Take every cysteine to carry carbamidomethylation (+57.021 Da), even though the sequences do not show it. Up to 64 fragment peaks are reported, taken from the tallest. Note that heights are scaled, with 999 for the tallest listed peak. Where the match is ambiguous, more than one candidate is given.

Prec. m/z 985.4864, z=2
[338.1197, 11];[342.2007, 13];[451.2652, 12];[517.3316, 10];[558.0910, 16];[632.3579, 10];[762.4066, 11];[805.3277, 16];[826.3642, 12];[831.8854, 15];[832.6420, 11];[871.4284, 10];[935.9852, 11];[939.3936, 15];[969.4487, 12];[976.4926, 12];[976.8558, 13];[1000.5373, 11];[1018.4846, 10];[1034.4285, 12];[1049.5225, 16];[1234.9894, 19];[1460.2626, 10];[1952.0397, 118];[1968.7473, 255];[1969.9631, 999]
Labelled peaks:
y4+ 517.3316
y5+ +D 632.3579
y15++ 871.4284
b3+ +DII 342.2007
p+ 1969.9631
What it could be: {"DIILVDDHSSNEDLKEK": 0.90}
Molecular formula: C83H136N22O33
Theoretical neutral mass: 1968.9640 Da
Precursor mass error: -2.9 ppm
Intensity explained: 63%
Backbone bonds with an ion: 4 of 16
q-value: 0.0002
Residues whose order the peaks leave open: D1-I2, L4-E12, L14-K17

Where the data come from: The peptides come from proteins digested with trypsin. Acquired on timsTOF Pro.